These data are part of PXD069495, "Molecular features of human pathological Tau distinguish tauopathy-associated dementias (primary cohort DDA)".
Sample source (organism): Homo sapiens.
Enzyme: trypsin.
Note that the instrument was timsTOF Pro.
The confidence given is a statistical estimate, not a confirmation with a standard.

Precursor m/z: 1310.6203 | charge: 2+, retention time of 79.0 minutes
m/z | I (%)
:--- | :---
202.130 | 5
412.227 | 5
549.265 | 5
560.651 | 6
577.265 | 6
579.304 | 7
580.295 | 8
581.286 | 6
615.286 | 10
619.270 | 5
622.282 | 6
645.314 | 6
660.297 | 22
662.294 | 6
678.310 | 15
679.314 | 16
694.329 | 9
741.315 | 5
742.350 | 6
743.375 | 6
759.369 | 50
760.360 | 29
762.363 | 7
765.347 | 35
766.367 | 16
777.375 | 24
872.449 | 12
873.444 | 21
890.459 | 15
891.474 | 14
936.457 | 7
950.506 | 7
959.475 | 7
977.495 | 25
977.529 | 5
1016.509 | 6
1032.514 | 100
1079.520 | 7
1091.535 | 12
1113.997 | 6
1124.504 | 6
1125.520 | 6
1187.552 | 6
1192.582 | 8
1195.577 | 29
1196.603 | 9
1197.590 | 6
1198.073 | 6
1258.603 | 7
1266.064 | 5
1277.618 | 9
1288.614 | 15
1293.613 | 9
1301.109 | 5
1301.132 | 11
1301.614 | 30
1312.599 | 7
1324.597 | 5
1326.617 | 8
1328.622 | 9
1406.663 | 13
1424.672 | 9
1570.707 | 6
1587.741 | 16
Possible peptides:
* DLYANTVLSGGSTM(ox)YPGIADRM(ox)QK, probable, 90%
Modified residues: oxidation on M14 and oxidation on M22 | Elemental formula: C111H178N30O39S2 | Calculated mass: 2619.2309 Da | Mass error: -1.8 ppm | Explained intensity: 42% | Backbone bonds with an ion: 7 of 23 | Observed mass: 2619.226 Da
Fragment assignments: 549.265 is a5 | 577.265 is b5 | 660.297 is b6-H2O | 678.310 is b6 | 759.369 is b7-H2O | 760.360 is b7-NH3 | 765.347 is y13 2+ | 777.375 is b7 | 872.449 is b8-H2O | 873.444 is b8-NH3 | 890.459 is b8 | 959.475 is b9-H2O | 977.495 is b9 | 1016.509 is b10-H2O | 1079.520 is y20 2+ | 1091.535 is b11 | 1187.552 is y22-H2O 2+ | 1301.614 is p-H2O 2+ | 1324.597 is y11-NH3 | 1424.672 is y12-H2O